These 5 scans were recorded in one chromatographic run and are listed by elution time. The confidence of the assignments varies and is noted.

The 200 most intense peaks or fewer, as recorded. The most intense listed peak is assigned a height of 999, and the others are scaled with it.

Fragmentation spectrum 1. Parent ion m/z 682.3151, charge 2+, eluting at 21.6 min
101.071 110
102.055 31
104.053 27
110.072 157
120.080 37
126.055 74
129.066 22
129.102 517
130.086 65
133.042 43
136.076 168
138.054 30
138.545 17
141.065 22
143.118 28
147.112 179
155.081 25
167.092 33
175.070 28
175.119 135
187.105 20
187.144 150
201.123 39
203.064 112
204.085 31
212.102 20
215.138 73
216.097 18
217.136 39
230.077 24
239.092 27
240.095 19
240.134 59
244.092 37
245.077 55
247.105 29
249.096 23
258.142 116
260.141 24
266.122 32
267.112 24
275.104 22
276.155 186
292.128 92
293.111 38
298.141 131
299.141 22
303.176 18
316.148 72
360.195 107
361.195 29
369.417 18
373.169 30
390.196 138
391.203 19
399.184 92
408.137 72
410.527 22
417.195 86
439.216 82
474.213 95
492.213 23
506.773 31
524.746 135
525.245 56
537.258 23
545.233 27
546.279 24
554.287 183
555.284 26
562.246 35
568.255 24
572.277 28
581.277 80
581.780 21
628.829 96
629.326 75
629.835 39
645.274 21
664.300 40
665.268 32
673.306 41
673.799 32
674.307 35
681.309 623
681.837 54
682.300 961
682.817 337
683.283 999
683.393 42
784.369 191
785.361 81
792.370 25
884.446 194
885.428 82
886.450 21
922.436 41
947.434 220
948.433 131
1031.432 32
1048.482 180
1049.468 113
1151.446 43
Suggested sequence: DSLTYTEH[Carbamidomethyl]GQR
Estimated confidence: favoured, 75%
Identified fragments: 101.071 [imm(Q)]; 102.055 [imm(E)]; 110.072 [imm(H)]; 136.076 [imm(Y)]; 175.070 [a2]; 175.119 [y1]; 203.064 [b2]; 298.141 [b3-H2O]; 299.141 [b3-H2O isotope]; 303.176 [y2]; 316.148 [b3]; 360.195 [y3]; 361.195 [y3 isotope]; 399.184 [b4-H2O]; 417.195 [b4]; 474.213 [y7++]; 524.746 [y8++]; 525.245 [y8++ isotope]; 537.258 [y4-NH3]; 554.287 [y4]; 562.246 [b5-H2O]; 572.277 [y9-H2O++]; 581.277 [y9++]; 581.780 [y9++ isotope]; 673.306 [precursor-H2O++]; 673.799 [precursor-NH3++]; 674.307 [precursor-NH3++ isotope]; 784.369 [y6]; 947.434 [y7]; 948.433 [y7 isotope]; 1031.432 [y8-NH3]; 1048.482 [y8]

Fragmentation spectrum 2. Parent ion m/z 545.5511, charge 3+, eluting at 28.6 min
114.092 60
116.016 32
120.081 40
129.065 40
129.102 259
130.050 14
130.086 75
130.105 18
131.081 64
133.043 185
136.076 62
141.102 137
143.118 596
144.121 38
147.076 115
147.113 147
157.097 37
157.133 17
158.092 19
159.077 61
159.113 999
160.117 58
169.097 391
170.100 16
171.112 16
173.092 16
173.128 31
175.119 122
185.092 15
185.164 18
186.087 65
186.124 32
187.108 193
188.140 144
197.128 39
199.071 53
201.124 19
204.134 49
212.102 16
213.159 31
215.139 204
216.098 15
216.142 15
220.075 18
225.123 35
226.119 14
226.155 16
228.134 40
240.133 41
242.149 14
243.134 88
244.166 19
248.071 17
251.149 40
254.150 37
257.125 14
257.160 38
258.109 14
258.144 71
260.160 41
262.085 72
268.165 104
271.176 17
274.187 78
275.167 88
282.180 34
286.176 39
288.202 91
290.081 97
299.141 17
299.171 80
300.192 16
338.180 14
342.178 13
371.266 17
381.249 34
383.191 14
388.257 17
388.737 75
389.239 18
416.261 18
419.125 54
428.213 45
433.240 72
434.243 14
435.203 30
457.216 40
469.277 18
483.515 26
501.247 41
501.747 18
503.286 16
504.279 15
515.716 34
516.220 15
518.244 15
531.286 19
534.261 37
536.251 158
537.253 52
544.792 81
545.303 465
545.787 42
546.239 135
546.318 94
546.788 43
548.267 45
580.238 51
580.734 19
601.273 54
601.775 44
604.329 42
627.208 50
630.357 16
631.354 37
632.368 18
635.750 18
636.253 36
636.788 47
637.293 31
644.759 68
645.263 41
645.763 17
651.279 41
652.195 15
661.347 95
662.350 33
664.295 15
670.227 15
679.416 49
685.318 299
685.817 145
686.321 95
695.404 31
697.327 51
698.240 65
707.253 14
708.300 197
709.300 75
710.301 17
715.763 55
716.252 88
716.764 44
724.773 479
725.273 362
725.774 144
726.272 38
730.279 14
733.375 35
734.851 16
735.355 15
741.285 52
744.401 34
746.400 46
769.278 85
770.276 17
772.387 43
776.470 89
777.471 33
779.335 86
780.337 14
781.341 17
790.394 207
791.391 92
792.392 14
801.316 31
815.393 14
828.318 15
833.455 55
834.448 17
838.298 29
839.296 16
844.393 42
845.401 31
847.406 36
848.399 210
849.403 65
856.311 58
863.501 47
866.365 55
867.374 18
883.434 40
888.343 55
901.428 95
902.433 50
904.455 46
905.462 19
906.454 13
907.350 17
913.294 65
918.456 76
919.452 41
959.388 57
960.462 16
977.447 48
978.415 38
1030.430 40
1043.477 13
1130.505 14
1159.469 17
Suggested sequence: SVC[Carbamidomethyl]EEAASAGDTC[Carbamidomethyl]QK with a sodium ion in place of a proton (+21.982 Da) (unlocalised)
Estimated confidence: probable, 90%
Protein: VSP with INR (GL50803_0014586, A0A644F893)
Identified fragments: 129.102 [y1-H2O]; 130.086 [y1-NH3]; 130.105 [y1-H2O isotope]; 133.043 [imm(C(cam))]; 147.113 [y1]; 159.113 [a2]; 160.117 [a2 isotope]; 169.097 [b2-H2O]; 170.100 [b2-H2O isotope]; 187.108 [b2]; 216.098 [int SAG]; 257.160 [y2-H2O]; 258.144 [y2-NH3]; 275.167 [y2]; 435.203 [y3]; 483.515 [y13+++]; 518.244 [y4-H2O]; 536.251 [y4]; 537.253 [y4 isotope]; 580.238 [y11++]; 580.734 [y11++ isotope]; 627.208 [b5]; 635.750 [y12-H2O++]; 636.253 [y12-NH3++]; 644.759 [y12++]; 645.263 [y12++ isotope]; 645.763 [y12++ 2nd isotope]; 651.279 [y5]; 698.240 [b6]; 708.300 [y6]; 709.300 [y6 isotope]; 710.301 [y6 2nd isotope]; 715.763 [y13-H2O++]; 716.252 [y13-NH3++]; 724.773 [y13++]; 725.273 [y13++ isotope]; 725.774 [y13++ 2nd isotope]; 726.272 [y13++ 3rd isotope]; 741.285 [a7]; 769.278 [b7]; 770.276 [b7 isotope]; 779.335 [y7]; 780.337 [y7 isotope]; 828.318 [a8]; 838.298 [b8-H2O]; 839.296 [b8-H2O isotope]; 856.311 [b8]; 866.365 [y8]; 867.374 [y8 isotope]; 1159.469 [y11]

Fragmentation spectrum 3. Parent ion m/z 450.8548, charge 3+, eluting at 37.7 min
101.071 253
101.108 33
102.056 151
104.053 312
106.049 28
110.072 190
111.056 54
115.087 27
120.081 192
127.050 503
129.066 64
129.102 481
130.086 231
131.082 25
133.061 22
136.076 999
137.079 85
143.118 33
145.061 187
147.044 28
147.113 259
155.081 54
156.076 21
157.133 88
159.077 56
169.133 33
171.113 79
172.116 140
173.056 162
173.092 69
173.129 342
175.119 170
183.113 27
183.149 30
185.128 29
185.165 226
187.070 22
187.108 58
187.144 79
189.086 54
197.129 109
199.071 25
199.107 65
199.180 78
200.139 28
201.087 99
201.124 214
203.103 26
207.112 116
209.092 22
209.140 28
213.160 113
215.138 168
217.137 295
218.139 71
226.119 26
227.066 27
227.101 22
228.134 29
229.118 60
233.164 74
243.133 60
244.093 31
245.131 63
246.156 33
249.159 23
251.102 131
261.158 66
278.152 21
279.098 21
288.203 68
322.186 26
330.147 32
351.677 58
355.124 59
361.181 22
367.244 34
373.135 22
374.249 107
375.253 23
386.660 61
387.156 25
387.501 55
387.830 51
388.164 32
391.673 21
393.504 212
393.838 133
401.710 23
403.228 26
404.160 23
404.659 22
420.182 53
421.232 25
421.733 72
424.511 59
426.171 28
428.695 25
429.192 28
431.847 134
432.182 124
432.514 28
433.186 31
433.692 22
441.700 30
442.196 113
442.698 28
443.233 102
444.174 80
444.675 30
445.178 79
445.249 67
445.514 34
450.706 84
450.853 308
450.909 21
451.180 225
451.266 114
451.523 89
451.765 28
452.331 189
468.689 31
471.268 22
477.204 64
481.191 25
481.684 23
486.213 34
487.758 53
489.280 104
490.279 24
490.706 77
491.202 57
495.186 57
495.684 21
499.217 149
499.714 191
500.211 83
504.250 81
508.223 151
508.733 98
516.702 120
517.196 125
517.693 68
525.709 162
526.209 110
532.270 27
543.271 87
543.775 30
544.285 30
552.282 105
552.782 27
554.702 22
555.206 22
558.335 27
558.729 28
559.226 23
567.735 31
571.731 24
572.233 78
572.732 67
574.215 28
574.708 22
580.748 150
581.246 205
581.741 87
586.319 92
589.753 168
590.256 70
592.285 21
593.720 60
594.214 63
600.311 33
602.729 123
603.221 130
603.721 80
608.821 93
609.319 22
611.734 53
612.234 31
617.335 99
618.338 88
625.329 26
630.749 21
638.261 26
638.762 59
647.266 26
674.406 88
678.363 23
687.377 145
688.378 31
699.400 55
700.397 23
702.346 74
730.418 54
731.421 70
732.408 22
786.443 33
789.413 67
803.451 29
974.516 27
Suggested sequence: unassigned

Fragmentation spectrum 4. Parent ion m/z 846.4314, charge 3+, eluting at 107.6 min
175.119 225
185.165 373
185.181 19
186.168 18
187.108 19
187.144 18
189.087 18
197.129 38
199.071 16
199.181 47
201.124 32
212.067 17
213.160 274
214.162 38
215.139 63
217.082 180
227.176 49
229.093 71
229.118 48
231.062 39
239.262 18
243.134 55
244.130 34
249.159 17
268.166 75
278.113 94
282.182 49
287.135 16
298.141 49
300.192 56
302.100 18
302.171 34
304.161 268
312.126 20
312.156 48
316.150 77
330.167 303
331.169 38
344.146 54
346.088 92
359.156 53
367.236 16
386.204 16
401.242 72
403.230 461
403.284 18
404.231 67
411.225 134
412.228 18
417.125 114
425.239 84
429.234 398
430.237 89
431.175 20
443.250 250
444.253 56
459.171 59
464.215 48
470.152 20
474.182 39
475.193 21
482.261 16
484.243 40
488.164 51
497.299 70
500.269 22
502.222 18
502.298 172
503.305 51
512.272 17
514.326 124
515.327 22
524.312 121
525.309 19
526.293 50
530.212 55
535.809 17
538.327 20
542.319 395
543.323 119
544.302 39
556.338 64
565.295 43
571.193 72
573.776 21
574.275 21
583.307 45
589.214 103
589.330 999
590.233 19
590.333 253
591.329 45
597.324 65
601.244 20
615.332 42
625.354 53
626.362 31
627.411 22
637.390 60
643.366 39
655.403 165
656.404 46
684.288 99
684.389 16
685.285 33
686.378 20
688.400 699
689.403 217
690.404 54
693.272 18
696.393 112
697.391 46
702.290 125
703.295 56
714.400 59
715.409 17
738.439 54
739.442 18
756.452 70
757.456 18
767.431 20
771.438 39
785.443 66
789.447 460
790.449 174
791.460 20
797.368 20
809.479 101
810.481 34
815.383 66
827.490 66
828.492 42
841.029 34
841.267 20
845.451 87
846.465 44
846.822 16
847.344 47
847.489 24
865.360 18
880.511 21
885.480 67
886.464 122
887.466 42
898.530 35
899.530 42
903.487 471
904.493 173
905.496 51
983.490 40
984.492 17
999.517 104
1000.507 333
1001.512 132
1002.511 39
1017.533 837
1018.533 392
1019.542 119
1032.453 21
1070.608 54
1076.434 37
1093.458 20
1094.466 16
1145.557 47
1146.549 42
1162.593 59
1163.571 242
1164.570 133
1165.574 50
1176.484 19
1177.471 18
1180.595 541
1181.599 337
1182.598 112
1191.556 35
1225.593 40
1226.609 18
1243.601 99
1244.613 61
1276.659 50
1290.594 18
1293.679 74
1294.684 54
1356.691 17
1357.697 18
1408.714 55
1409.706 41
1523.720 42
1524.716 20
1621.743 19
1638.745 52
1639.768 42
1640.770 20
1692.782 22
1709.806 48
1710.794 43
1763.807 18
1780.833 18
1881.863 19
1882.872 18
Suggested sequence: IVSEIITAADDDLYNNTVSVVER selected as M+1
Estimated confidence: secure, 99%
Formula: C109H178N28O41
Protein: Kinase, NEK (GL50803_0011390, A8BH18)
Order not shown by the fragments: I1-V2
Identified fragments: 175.119 [y1]; 185.165 [a2]; 186.168 [a2 isotope]; 187.108 [int VS]; 187.144 [int IT-CO]; 189.087 [int SE-CO]; 197.129 [int IT-H2O]; 199.071 [int SE-H2O]; 199.181 [int II-CO]; 201.124 [int TV]; 213.160 [b2]; 214.162 [b2 isotope]; 215.139 [int IT]; 217.082 [int SE]; 227.176 [int II]; 229.093 [int NN]; 229.118 [int DL]; 231.062 [int DD]; 243.134 [int EI]; 244.130 [int TAA]; 278.113 [int YN]; 282.182 [b3-H2O]; 287.135 [y2-NH3]; 298.141 [int VSE-H2O]; 300.192 [b3]; 302.100 [int ADD]; 304.161 [y2]; 312.156 [int SEI-H2O]; 316.150 [int VSE]; 330.167 [int SEI]; 331.169 [int SEI isotope]; 344.146 [int DDL]; 346.088 [int DDD]; 359.156 [int TAAD]; 386.204 [y3-NH3]; 401.242 [a4]; 403.230 [y3]; 404.231 [y3 isotope]; 411.225 [b4-H2O]; 412.228 [b4-H2O isotope]; 417.125 [int ADDD]; 429.234 [b4]; 430.237 [b4 isotope]; 443.250 [int SEII]; 444.253 [int SEII isotope]; 459.171 [int DDDL]; 500.269 [y9-H2O++]; 502.298 [y4]; 503.305 [y4 isotope]; 514.326 [a5]; 515.327 [a5 isotope]; 524.312 [b5-H2O]; 542.319 [b5]; 543.323 [b5 isotope]; 589.330 [y5]; 590.333 [y5 isotope]; 627.411 [a6]; 637.390 [b6-H2O]; 655.403 [b6]; 656.404 [b6 isotope]; 688.400 [y6]; 689.403 [y6 isotope]; 690.404 [y6 2nd isotope]; 738.439 [b7-H2O]; 739.442 [b7-H2O isotope]; 756.452 [b7]; 757.456 [b7 isotope]; 771.438 [y7-H2O]; 789.447 [y7]; 790.449 [y7 isotope]; 809.479 [b8-H2O]; 810.481 [b8-H2O isotope]; 827.490 [b8]; 828.492 [b8 isotope]; 880.511 [b9-H2O]; 885.480 [y8-H2O]; 886.464 [y8-NH3]; 887.466 [y8-NH3 isotope]; 898.530 [b9]; 899.530 [b9 isotope]; 903.487 [y8]; 904.493 [y8 isotope]; 905.496 [y8 2nd isotope]; 999.517 [y9-H2O]; 1000.507 [y9-NH3]; 1001.512 [y9-NH3 isotope]; 1002.511 [y9-NH3 2nd isotope]; 1017.533 [y9]; 1018.533 [y9 isotope]; 1019.542 [y9 2nd isotope]; 1162.593 [y10-H2O]; 1163.571 [y10-NH3]; 1164.570 [y10-NH3 isotope]; 1165.574 [y10-NH3 2nd isotope]; 1180.595 [y10]; 1181.599 [y10 isotope]; 1182.598 [y10 2nd isotope]; 1225.593 [b12-H2O]; 1243.601 [b12]; 1244.613 [b12 isotope]; 1276.659 [y11-NH3]; 1293.679 [y11]; 1294.684 [y11 isotope]; 1356.691 [b13]; 1357.697 [b13 isotope]; 1408.714 [y12]; 1409.706 [y12 isotope]; 1621.743 [y14-NH3]; 1692.782 [y15-NH3]; 1709.806 [y15]; 1763.807 [y16-NH3]; 1780.833 [y16]

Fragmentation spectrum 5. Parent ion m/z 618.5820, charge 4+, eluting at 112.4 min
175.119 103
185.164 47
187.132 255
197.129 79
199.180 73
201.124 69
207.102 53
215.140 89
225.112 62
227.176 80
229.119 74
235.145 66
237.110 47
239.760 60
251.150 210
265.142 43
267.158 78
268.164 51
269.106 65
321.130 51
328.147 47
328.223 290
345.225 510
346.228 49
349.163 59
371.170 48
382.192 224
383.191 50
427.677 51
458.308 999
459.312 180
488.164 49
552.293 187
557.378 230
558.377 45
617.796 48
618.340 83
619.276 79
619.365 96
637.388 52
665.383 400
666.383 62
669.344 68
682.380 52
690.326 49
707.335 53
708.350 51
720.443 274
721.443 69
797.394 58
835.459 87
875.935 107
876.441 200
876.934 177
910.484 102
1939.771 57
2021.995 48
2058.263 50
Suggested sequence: LHMLGILDEEKDQLDYVLGLR selected as M+1
Estimated confidence: secure, 99%
Formula: C110H180N28O34S
Protein: Ribosomal protein S9 (GL50803_004547, A8BKS8)
Order not shown by the fragments: L1-H2, L4-G5, L7-L14, G19-L20
Identified fragments: 175.119 [y1]; 199.180 [int IL-CO]; 201.124 [int LD-CO]; 227.176 [int IL]; 229.119 [int LD]; 251.150 [b2]; 269.106 [int HM]; 345.225 [y3]; 346.228 [y3 isotope]; 382.192 [b3]; 458.308 [y4]; 459.312 [y4 isotope]; 552.293 [b5]; 557.378 [y5]; 558.377 [y5 isotope]; 637.388 [a6]; 665.383 [b6]; 666.383 [b6 isotope]; 720.443 [y6]; 721.443 [y6 isotope]; 835.459 [y7]; 875.935 [b15++]; 876.441 [b15++ isotope]

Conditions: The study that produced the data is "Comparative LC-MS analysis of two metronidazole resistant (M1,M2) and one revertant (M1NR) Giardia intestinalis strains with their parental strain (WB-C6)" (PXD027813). The sample is from Giardia lamblia ATCC 50803. Sample conditions: material: trophozoite cells; medium: TYI-S-33; strain: WB-C6; genotype: parental, metronidazole sensitive. The peptides result from digestion with trypsin. MS2 spectra: HCD, acquired on Q Exactive Plus.